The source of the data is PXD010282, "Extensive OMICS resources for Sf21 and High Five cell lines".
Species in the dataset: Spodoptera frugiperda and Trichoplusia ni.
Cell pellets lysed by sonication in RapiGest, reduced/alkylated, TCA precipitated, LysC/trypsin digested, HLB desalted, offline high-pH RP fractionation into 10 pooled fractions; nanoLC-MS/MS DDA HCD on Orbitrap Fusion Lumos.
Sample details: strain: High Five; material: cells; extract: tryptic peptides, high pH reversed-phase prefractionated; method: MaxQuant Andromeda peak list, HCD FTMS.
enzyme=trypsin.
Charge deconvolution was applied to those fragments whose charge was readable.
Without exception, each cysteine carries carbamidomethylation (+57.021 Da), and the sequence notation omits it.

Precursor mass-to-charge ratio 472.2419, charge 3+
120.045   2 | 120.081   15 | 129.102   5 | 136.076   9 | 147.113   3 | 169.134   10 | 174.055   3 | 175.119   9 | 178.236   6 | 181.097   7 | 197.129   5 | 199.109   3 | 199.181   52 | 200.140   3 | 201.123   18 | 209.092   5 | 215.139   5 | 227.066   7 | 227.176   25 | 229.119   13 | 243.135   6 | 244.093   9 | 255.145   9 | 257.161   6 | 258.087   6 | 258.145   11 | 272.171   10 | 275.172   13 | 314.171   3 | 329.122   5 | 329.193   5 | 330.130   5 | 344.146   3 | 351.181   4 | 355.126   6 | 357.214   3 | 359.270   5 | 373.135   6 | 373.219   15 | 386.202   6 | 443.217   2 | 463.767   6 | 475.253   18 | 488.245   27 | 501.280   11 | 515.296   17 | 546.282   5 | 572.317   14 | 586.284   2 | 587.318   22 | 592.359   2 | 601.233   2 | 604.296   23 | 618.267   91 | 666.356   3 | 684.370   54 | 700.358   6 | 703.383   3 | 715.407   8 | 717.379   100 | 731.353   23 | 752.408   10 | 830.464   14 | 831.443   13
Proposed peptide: RQMSDLPVDTPR - confident
Modified residues: none | Molecular formula: C58H99N19O20S | Monoisotopic mass: 1413.7034 Da | Share of listed intensity explained: 32% | Protein match: Uncharacterized protein LOC113505133 isoform X1 (LOC113505133, A0A7E5WT63) | Position in protein: 643-654 | Organism: Trichoplusia ni | Measured neutral mass: 1413.704 Da | Residues the ladder does not order: R1-D5
Labelled peaks:
y1: 175.119
y2-NH3: 255.145
y2: 272.171
y3: 373.219
y4: 488.245
y5: 587.318
b5-NH3: 601.233
b5: 618.267
y6-H2O: 666.356
y6: 684.370
b6: 731.353